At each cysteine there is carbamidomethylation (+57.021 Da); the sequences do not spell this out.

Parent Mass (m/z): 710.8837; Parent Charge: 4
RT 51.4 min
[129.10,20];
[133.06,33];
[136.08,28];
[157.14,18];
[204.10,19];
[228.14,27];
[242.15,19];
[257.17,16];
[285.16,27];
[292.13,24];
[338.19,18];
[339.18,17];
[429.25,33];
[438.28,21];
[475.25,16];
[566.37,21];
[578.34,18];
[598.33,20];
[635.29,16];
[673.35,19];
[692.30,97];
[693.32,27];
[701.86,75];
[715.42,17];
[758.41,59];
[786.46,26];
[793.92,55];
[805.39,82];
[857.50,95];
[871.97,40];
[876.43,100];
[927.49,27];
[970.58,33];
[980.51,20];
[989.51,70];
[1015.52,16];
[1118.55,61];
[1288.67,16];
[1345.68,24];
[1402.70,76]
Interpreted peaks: {"y_2 +YR": 338.19, "y_3 +H": 475.25, "y_4 +C": 635.29, "y_5 +G": 692.30, "y_6 +L": 805.39, "y_7 +A": 876.43, "y_8 +L": 989.51, "y_9 +E": 1118.55, "y_11 +GL": 1288.67, "y_12 +G": 1345.68, "y_12^2+": 673.35, "y_13 +G": 1402.70, "y_13^2+": 701.86, "y_14^2+ +L": 758.41, "y_15^2+ +A": 793.92, "y_17^2+ +GV": 871.97, "b_2 +YQ": 292.13, "b_6": 715.42, "b_7 +A": 786.46, "b_8 +A": 857.50, "b_8^2+": 429.25, "b_9 +I": 970.58, "b_11^2+ +QG": 578.34, "y_18-NH3^2+": 927.49, "internal-GVA": 228.14, "internal-IQ": 242.15, "internal-QK": 257.17, "internal-QGV": 285.16, "internal-PVVAA": 438.28, "immonium Y": 136.08}
Hits: {"YQKPVVAAIQGVALGGGLELALGCHYR": "99%"}
PTMs: only the fixed ones | Elemental formula: C128H206N36O35S | Precursor error: -3.9 ppm | Explained intensity: 85% | Backbone bonds with an ion: 20 of 26 | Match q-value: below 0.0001 | Protein: Peroxisomal bifunctional enzyme (Ehhadh, Q9DBM2) | Species: Mus musculus | Observed mass: 2839.506 Da | Stretches of unproven order: Y1-Q2, K3-V6, G17-L18, Y26-R27

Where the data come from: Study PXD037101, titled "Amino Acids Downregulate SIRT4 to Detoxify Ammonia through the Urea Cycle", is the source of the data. Organism(s): Mus musculus. Conditions of this sample: material: liver; extract: carbamyl-lysine peptide immunoenrichment. The proteins had been digested by trypsin. The fragmentation method was HCD, and the measurements were made on Orbitrap Fusion Lumos.